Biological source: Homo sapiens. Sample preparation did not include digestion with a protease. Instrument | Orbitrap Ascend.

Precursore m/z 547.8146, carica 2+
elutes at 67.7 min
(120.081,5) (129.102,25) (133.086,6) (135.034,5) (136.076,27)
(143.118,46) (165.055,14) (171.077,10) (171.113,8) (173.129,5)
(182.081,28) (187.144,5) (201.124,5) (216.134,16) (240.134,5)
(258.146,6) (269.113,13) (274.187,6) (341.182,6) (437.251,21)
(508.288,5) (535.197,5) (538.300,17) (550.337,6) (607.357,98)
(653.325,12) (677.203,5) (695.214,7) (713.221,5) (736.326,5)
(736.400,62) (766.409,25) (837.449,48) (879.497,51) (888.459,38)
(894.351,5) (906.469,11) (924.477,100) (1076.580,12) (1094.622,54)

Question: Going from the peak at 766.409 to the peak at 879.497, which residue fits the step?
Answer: The gap amounts to 113.088; the matching residue is leucine or isoleucine (L/I) at residue mass 113.084.

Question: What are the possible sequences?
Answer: SKLLDIRSY, 99%

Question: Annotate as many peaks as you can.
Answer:
* 182.081 = y1 +Y
* 269.113 = y2 +S
* 538.300 = y4 +IR
* 653.325 = y5 +D
* 766.409 = y6 +L
* 879.497 = y7 +L
* 216.134 = b2 +SK
* 1094.622 = prec
* 136.076 = immonium Y
Apparently also in the isolation window: GLSTEGIYRV (2+, m/z 547.80): b2 171.113, b3 258.146, y2 274.187, y3 437.251, y4 550.337, y5 607.357, y6 736.400, y7 837.449, y8 924.477